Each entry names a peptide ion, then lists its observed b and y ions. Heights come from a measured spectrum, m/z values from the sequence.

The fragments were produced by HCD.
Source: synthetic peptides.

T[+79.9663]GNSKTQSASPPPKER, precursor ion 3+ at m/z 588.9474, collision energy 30
175.119, Intensität 0.070 y1
313.685, Intensität 0.180 y5++
362.211, Intensität 1.000 y6++
405.727, Intensität 0.240 y7++
529.309, Intensität 0.210 y4
599.315, Intensität 0.080 y11++
626.362, Intensität 0.570 y5
706.878, Intensität 0.120 y13++
723.415, Intensität 0.710 y6
792.410, Intensität 0.090 y15++
810.447, Intensität 0.200 y7
968.516, Intensität 0.050 y9
1042.420, Intensität 0.060 b10

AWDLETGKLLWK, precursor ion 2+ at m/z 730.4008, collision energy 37
147.113, Intensität 0.240 y1
258.124, Intensität 0.780 b2
333.192, Intensität 0.390 y2
373.151, Intensität 1.000 b3
423.266, Intensität 0.030 y7++
446.276, Intensität 0.200 y3
486.235, Intensität 0.050 b4
487.787, Intensität 0.020 y8++
544.329, Intensität 0.010 y9++
559.360, Intensität 0.190 y4
601.843, Intensität 0.020 y10++
615.277, Intensität 0.050 b5
687.455, Intensität 0.050 y5
694.882, Intensität 0.020 y11++
716.325, Intensität 0.010 b6
744.477, Intensität 0.170 y6
773.346, Intensität 0.010 b7
845.524, Intensität 0.280 y7
901.441, Intensität 0.020 b8
974.567, Intensität 0.190 y8
1014.525, Intensität 0.070 b9
1087.651, Intensität 0.110 y9
1127.609, Intensität 0.030 b10
1202.678, Intensität 0.180 y10

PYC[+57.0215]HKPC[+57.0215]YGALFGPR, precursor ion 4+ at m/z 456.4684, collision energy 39
136.589, Intensität 0.030 y2++
165.100, Intensität 0.040 y3++
175.119, Intensität 0.530 y1
238.634, Intensität 0.040 y4++
261.123, Intensität 0.150 b2
272.172, Intensität 0.250 y2
329.193, Intensität 1.000 y3
421.154, Intensität 0.160 b3
476.262, Intensität 0.860 y4
558.213, Intensität 0.090 b4
582.242, Intensität 0.040 b9++
589.346, Intensität 0.060 y5
617.760, Intensität 0.050 b10++
686.308, Intensität 0.070 b5

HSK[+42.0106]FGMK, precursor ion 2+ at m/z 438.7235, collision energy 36
147.113, Intensität 1.000 y1
225.098, Intensität 0.520 b2
271.640, Intensität 0.070 b4++
278.153, Intensität 0.250 y2
300.150, Intensität 0.100 b5++
335.175, Intensität 0.440 y3
395.204, Intensität 0.510 b3
482.243, Intensität 0.500 y4
542.272, Intensität 0.130 b4
599.294, Intensität 0.600 b5
652.349, Intensität 0.170 y5
730.334, Intensität 0.070 b6
739.381, Intensität 0.520 y6

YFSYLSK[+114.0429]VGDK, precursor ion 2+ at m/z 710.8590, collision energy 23
147.113, Intensität 0.040 y1
262.140, Intensität 0.050 y2
311.139, Intensität 0.420 b2
319.161, Intensität 0.200 y3
398.171, Intensität 0.230 b3
418.230, Intensität 0.140 y4
512.277, Intensität 0.020 y8++
555.793, Intensität 0.360 y9++
561.234, Intensität 0.040 b4
629.327, Intensität 0.180 y10++
660.367, Intensität 0.130 y5
674.318, Intensität 0.110 b5
747.400, Intensität 0.550 y6
761.350, Intensität 0.020 b6
860.484, Intensität 0.350 y7
1003.488, Intensität 0.080 b7
1023.547, Intensität 0.280 y8
1102.557, Intensität 0.140 b8
1110.579, Intensität 1.000 y9
1159.578, Intensität 0.030 b9
1257.647, Intensität 0.030 y10
1274.605, Intensität 0.050 b10

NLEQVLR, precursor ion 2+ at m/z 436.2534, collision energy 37
175.119, Intensität 0.680 y1
228.134, Intensität 0.190 b2
288.203, Intensität 0.250 y2
357.177, Intensität 0.170 b3
387.271, Intensität 0.230 y3
515.330, Intensität 0.680 y4
644.373, Intensität 1.000 y5
757.457, Intensität 0.070 y6

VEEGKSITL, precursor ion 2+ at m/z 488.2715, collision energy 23
132.102, Intensität 0.260 y1
229.118, Intensität 0.700 b2
233.150, Intensität 0.200 y2
358.161, Intensität 0.100 b3
422.724, Intensität 0.100 b8++
438.737, Intensität 0.060 y8++
618.382, Intensität 0.220 y6
743.393, Intensität 0.140 b7
747.425, Intensität 1.000 y7
844.441, Intensität 0.190 b8
876.467, Intensität 0.320 y8

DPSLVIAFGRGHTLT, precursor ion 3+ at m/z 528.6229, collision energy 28
120.066, Intensität 0.090 y1
213.087, Intensität 0.390 b2
233.150, Intensität 0.080 y2
300.119, Intensität 0.320 b3
334.197, Intensität 0.030 y3
371.204, Intensität 0.020 y7++
413.203, Intensität 0.130 b4
444.738, Intensität 0.090 y8++
471.256, Intensität 0.100 y4
480.257, Intensität 0.320 y9++
512.271, Intensität 0.140 b5
528.795, Intensität 0.040 b10++
536.799, Intensität 0.720 y10++
586.333, Intensität 1.000 y11++
625.356, Intensität 0.050 b6
625.836, Intensität 0.070 b12++
642.875, Intensität 0.360 y12++
676.359, Intensität 0.140 b13++
686.391, Intensität 0.770 y13++
696.393, Intensität 0.020 b7
734.917, Intensität 0.040 y14++
741.400, Intensität 0.110 y7
888.469, Intensität 0.130 y8
959.506, Intensität 0.240 y9
1072.590, Intensität 0.090 y10

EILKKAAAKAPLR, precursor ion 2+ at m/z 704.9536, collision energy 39
175.119, Intensität 0.210 y1
243.134, Intensität 0.420 b2
356.218, Intensität 0.030 b3
363.735, Intensität 0.010 y7++
385.256, Intensität 0.180 y3
399.253, Intensität 0.040 y8++
456.293, Intensität 0.160 y4
463.301, Intensität 0.100 y9++
527.348, Intensität 0.130 y10++
583.890, Intensität 0.060 y11++
584.388, Intensität 0.170 y5
612.408, Intensität 0.020 b5
655.425, Intensität 0.230 y6
683.445, Intensität 0.040 b6
726.462, Intensität 0.440 y7
797.499, Intensität 1.000 y8
925.594, Intensität 0.860 y9
1053.689, Intensität 0.280 y10
1166.773, Intensität 0.130 y11

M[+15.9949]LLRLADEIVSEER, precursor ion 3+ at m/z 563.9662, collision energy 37
175.119, Intensität 0.360 y1
261.127, Intensität 0.050 b2
265.660, Intensität 0.030 b4++
304.162, Intensität 0.420 y2
322.202, Intensität 0.020 b5++
415.234, Intensität 0.080 b7++
433.204, Intensität 0.110 y3
479.755, Intensität 0.040 b8++
520.236, Intensität 0.960 y4
530.312, Intensität 0.050 b4
619.305, Intensität 1.000 y5
643.396, Intensität 0.040 b5
658.844, Intensität 0.020 y11++
715.386, Intensität 0.170 y12++
732.389, Intensität 0.170 y6
771.928, Intensität 0.050 y13++
829.460, Intensität 0.270 b7
861.431, Intensität 0.110 y7
958.503, Intensität 0.590 b8
976.458, Intensität 0.080 y8
1047.495, Intensität 0.010 y9
1071.587, Intensität 0.090 b9
1160.579, Intensität 0.010 y10

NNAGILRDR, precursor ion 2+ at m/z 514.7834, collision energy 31
175.119, Intensität 1.000 y1
229.093, Intensität 0.360 b2
290.146, Intensität 0.100 y2
300.130, Intensität 0.140 b3
357.152, Intensität 0.080 b4
365.222, Intensität 0.060 y6++
400.741, Intensität 0.130 y7++
457.762, Intensität 0.140 y8++
470.236, Intensität 0.050 b5
559.331, Intensität 0.090 y4
729.437, Intensität 0.120 y6
739.421, Intensität 0.070 b7
800.474, Intensität 0.070 y7
854.448, Intensität 0.660 b8

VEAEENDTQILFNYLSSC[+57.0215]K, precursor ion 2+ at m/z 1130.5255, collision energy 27
147.113, Intensität 0.030 y1
229.118, Intensität 0.170 b2
300.155, Intensität 0.140 b3
307.143, Intensität 0.110 y2
394.175, Intensität 0.200 y3
429.198, Intensität 0.130 b4
481.208, Intensität 0.500 y4
558.241, Intensität 0.090 b5
594.292, Intensität 0.260 y5
672.284, Intensität 0.070 b6
757.355, Intensität 0.230 y6
787.310, Intensität 0.120 b7
871.398, Intensität 0.450 y7
888.358, Intensität 0.060 b8
1016.417, Intensität 0.170 b9
1018.466, Intensität 0.600 y8
1129.501, Intensität 0.190 b10
1131.550, Intensität 1.000 y9
1242.585, Intensität 0.070 b11
1244.634, Intensität 0.320 y10
1372.693, Intensität 0.180 y11
1389.653, Intensität 0.030 b12
1473.741, Intensität 0.160 y12
1588.768, Intensität 0.120 y13
1666.760, Intensität 0.020 b14
1702.811, Intensität 0.110 y14
1831.853, Intensität 0.070 y15
1960.896, Intensität 0.010 y16

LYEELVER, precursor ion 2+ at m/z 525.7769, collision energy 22
175.119, Intensität 0.040 y1
277.155, Intensität 0.550 b2
304.162, Intensität 0.090 y2
387.703, Intensität 0.030 y6++
403.230, Intensität 0.150 y3
406.197, Intensität 0.100 b3
469.235, Intensität 0.100 y7++
516.314, Intensität 0.150 y4
535.240, Intensität 0.070 b4
645.357, Intensität 0.250 y5
648.324, Intensität 0.040 b5
747.392, Intensität 0.020 b6
774.399, Intensität 1.000 y6
937.463, Intensität 0.160 y7